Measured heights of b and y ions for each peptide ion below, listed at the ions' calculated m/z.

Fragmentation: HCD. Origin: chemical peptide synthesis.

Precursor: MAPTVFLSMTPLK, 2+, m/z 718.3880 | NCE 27
147.1128 20 y1
203.0849 70 b2
357.2496 100 y3
401.1853 10 b4
458.2973 50 y4
500.2537 30 b5
589.3378 30 y5
617.3492 999 y11(2+)
647.3221 10 b6
652.8678 40 y12(2+)
676.3698 150 y6
789.4539 130 y7
936.5223 340 y8
1035.5907 150 y9
1136.6384 80 y10
1233.6912 170 y11
1304.7283 20 y12

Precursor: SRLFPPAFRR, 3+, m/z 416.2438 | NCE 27
175.1190 549 y1
244.1404 80 b2
301.1765 250 b5(2+)
323.6928 60 y5(2+)
357.2245 140 b3
372.2192 569 y6(2+)
385.2214 50 b7(2+)
445.7534 220 y7(2+)
478.2885 160 y3
502.2954 509 y8(2+)
504.2929 999 b4
536.8062 230 b9(2+)
549.3256 170 y4
601.3456 60 b5
646.3784 240 y5
769.4355 60 b7

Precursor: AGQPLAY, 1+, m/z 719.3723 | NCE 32
129.0659 90 b2
182.0812 80 y1
253.1183 180 y2
257.1244 330 b3
354.1772 160 b4
366.2024 70 y3
463.2551 999 y4
467.2613 200 b5
538.2984 180 b6

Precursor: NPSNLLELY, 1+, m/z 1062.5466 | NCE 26
182.0812 10 y1
212.1030 80 b2
295.1652 20 y2
299.1350 110 b3
413.1779 340 b4
424.2078 20 y3
526.2620 969 b5
639.3461 799 b6
764.4189 40 y6
768.3887 999 b7
851.4509 10 y7
881.4727 729 b8
948.5037 160 y8

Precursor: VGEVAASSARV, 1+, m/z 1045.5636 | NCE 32
274.1874 30 y2
286.1397 120 b3
345.2245 30 y3
385.2082 30 b4
432.2565 30 y4
456.2453 50 b5
519.2885 20 y5
527.2824 60 b6
590.3256 30 y6
614.3144 20 b7
661.3628 60 y7
701.3464 10 b8
760.4312 170 y8
928.4847 110 b10
946.4952 999 y10

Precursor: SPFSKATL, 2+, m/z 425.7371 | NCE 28
132.1019 110 y1
185.0921 270 b2
233.1496 60 y2
332.1605 40 b3
333.6947 50 y6(2+)
360.1898 30 b7(2+)
382.2211 999 y7(2+)
419.1925 20 b4
432.2816 90 y4
519.3137 340 y5
547.2875 20 b5
618.3246 50 b6
666.3821 490 y6
719.3723 50 b7
763.4349 50 y7

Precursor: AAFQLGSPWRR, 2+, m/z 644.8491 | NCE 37
143.0815 190 b2
175.1190 999 y1
290.1499 300 b3
331.2201 20 y2
351.1957 70 y5(2+)
379.7065 60 y6(2+)
418.2085 240 b4
436.2485 110 y7(2+)
500.2778 210 y8(2+)
531.2925 70 b5
573.8120 360 y9(2+)
588.3140 20 b6
609.3306 150 y10(2+)
614.3521 130 y4
675.3461 10 b7
701.3842 50 y5
758.4056 290 y6
871.4897 150 y7
999.5483 80 y8
1114.5792 130 b10

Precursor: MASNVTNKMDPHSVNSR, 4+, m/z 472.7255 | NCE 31
175.1190 30 y1
203.0849 80 b2
290.1169 20 b3
350.1803 400 y6(2+)
376.1939 30 y3
398.7067 999 y7(2+)
475.2623 80 y4
503.2282 20 b5
521.7404 20 y9(2+)
562.2944 589 y5
562.6057 30 y15(3+)
585.7878 40 y10(2+)
586.2847 70 y16(3+)
642.8093 70 y11(2+)
693.3331 110 y12(2+)
699.3533 110 y6
742.8674 30 y13(2+)
796.4060 150 y7
799.8888 20 y14(2+)
846.4138 20 b8
911.4330 40 y8
1042.4735 40 y9

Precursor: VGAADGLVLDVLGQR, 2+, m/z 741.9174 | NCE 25
157.0972 60 b2
175.1190 50 y1
228.1343 160 b3
299.1714 130 b4
303.1775 40 y2
360.1990 340 y3
414.1983 250 b5
471.2198 50 b6
473.2831 190 y4
572.3515 170 y5
584.3038 400 b7
628.3539 40 y12(2+)
663.8724 40 y13(2+)
683.3723 310 b8
687.3784 470 y6
692.3832 40 y14(2+)
796.4564 140 b9
800.4625 999 y7
899.5309 989 y8
911.4833 90 b10
1010.5517 90 b11
1012.6149 160 y9
1069.6365 420 y10
1123.6357 80 b12
1184.6633 340 y11
1255.7004 90 y12
1308.7158 20 b14
1326.7375 20 y13
1383.7590 10 y14

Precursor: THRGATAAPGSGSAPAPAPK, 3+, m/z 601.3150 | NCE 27
244.1656 70 y2
290.6763 60 y6(2+)
312.6642 20 b6(2+)
348.1828 140 b7(2+)
383.7014 410 b8(2+)
412.2554 80 y4
432.2278 50 b9(2+)
460.7385 90 b10(2+)
504.2545 80 b11(2+)
518.7747 999 y12(2+)
523.2736 10 b5
532.7653 50 b12(2+)
554.2933 70 y13(2+)
576.2812 90 b13(2+)
580.3453 370 y6
611.7998 90 b14(2+)
624.3212 10 b6
651.3824 80 y7
695.3583 110 b7
695.8447 20 b16(2+)
738.4145 170 y8
766.3954 859 b8
779.8896 20 b18(2+)
782.4155 10 y18(2+)
795.4359 160 y9
882.4680 100 y10
920.4697 40 b10
939.4894 170 y11
1036.5422 240 y12
1064.5232 10 b12
1222.5923 20 b14